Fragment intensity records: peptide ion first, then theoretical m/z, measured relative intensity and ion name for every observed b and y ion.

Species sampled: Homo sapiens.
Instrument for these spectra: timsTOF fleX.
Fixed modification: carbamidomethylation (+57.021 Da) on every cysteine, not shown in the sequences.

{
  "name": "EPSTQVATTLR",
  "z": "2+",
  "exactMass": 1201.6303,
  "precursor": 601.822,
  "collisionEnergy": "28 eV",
  "productMz": [389.251, 490.298, 561.336, 642.309, 660.404, 788.462, 889.510, 976.542],
  "RelativeIntensity": [47, 73, 100, 42, 40, 47, 12, 20],
  "annotation": ["y3", "y4", "y5", "b6", "y6", "y7", "y8", "y9"]
}

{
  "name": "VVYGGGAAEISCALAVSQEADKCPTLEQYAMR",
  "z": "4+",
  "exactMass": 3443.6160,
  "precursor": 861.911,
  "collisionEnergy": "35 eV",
  "productMz": [306.159, 362.207, 377.197, 419.229, 540.260, 554.776, 604.309, 634.792, 668.318, 675.346, 698.839, 756.353, 791.871, 797.361, 804.389, 856.393, 910.445, 917.473, 920.422, 963.938, 1004.505, 1013.472, 1048.991, 1105.533, 1108.546, 1141.051, 1221.067, 1235.573, 1264.583],
  "RelativeIntensity": [88, 53, 29, 77, 53, 91, 51, 77, 62, 74, 27, 83, 96, 73, 43, 72, 41, 34, 59, 95, 55, 100, 44, 37, 32, 10, 11, 34, 59],
  "annotation": ["y2", "b3", "y3", "b4", "y4", "y9 2+", "b7", "y10 2+", "y5", "b8", "y11 2+", "y12 2+", "y13 2+", "y6", "b9", "y14 2+", "y7", "b10", "y15 2+", "y16 2+", "b11", "y17 2+", "y18 2+", "y19 2+", "y9", "y20 2+", "y21 2+", "b13", "y22 2+"]
}

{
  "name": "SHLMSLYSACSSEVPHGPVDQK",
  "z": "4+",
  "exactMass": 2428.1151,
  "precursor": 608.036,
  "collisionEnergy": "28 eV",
  "productMz": [439.230, 469.223, 488.764, 556.255, 586.320, 596.801, 640.318, 643.341, 669.339, 720.333, 755.851, 780.400, 799.367, 832.402, 877.453, 880.899, 919.434, 976.521, 990.471, 1192.596],
  "RelativeIntensity": [73, 43, 72, 30, 26, 65, 100, 42, 67, 93, 53, 34, 79, 71, 95, 60, 42, 52, 22, 20],
  "annotation": ["y8 2+", "b4", "y9 2+", "b5", "y5", "y11 2+", "y12 2+", "y6", "b6", "y13 2+", "y14 2+", "y7", "y15 2+", "b7", "y8", "y16 2+", "b8", "y9", "b9", "y11"]
}

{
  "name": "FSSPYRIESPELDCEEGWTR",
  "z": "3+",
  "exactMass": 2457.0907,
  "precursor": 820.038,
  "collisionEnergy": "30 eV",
  "productMz": [519.267, 648.310, 696.298, 703.851, 738.357, 739.814, 761.365, 777.353, 804.336, 851.441, 905.901, 937.383, 980.484, 998.933, 1052.410, 1067.516, 1068.986, 1091.973, 1156.018],
  "RelativeIntensity": [66, 78, 24, 100, 25, 79, 57, 78, 57, 48, 57, 51, 29, 39, 66, 37, 86, 68, 57],
  "annotation": ["y4", "y5", "y11 2+", "b12 2+", "b6", "y12 2+", "b13 2+", "y6", "y13 2+", "b7", "b15 2+", "y7", "b8", "b17 2+", "y8", "b9", "y17 2+", "b18 2+", "y19 2+"]
}

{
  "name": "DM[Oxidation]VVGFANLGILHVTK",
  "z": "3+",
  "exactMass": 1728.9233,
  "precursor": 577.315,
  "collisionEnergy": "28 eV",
  "productMz": [263.070, 347.229, 362.138, 461.206, 484.288, 497.806, 533.324, 597.372, 606.859, 635.369, 665.296, 684.904, 710.456, 734.438, 736.333, 767.477, 850.376, 880.561, 963.460, 994.604],
  "RelativeIntensity": [53, 53, 58, 26, 52, 64, 42, 23, 64, 52, 46, 100, 40, 32, 20, 90, 19, 39, 8, 49],
  "annotation": ["b2", "y3", "b3", "b4", "y4", "y9 2+", "y10 2+", "y5", "y11 2+", "y12 2+", "b6", "y13 2+", "y6", "y14 2+", "b7", "y7", "b8", "y8", "b9", "y9"]
}

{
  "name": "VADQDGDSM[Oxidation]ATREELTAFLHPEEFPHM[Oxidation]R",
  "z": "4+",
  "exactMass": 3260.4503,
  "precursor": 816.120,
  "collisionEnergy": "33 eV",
  "productMz": [414.198, 529.225, 529.740, 598.269, 654.811, 728.346, 817.852, 977.428, 1058.472, 1164.066],
  "RelativeIntensity": [84, 27, 100, 80, 76, 76, 82, 59, 68, 63],
  "annotation": ["b4", "b5", "y8 2+", "y9 2+", "y10 2+", "y11 2+", "b15 2+", "b18 2+", "y8", "y19 2+"]
}

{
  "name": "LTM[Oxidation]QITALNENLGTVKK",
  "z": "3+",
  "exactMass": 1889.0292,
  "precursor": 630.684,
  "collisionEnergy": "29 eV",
  "productMz": [323.218, 444.761, 490.233, 501.783, 644.367, 645.429, 700.909, 759.472, 764.938, 838.456, 872.469, 888.515, 888.980, 1002.529, 1002.558, 1186.679],
  "RelativeIntensity": [36, 67, 10, 38, 46, 35, 36, 34, 100, 37, 19, 18, 30, 10, 26, 28],
  "annotation": ["y6 2+", "y8 2+", "b4", "y9 2+", "y12 2+", "y6", "y13 2+", "y7", "y14 2+", "y15 2+", "b16 2+", "y8", "y16 2+", "b9", "y9", "y11"]
}

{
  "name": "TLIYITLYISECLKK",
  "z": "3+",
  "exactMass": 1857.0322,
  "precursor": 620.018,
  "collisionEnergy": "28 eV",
  "productMz": [388.292, 577.318, 604.370, 684.384, 764.397, 765.915, 822.457, 877.481, 879.000, 1040.544, 1153.629, 1254.676],
  "RelativeIntensity": [63, 11, 46, 73, 59, 60, 100, 38, 58, 51, 27, 44],
  "annotation": ["y3", "y9 2+", "b5", "y11 2+", "y6", "y12 2+", "y13 2+", "y7", "y14 2+", "y8", "y9", "y10"]
}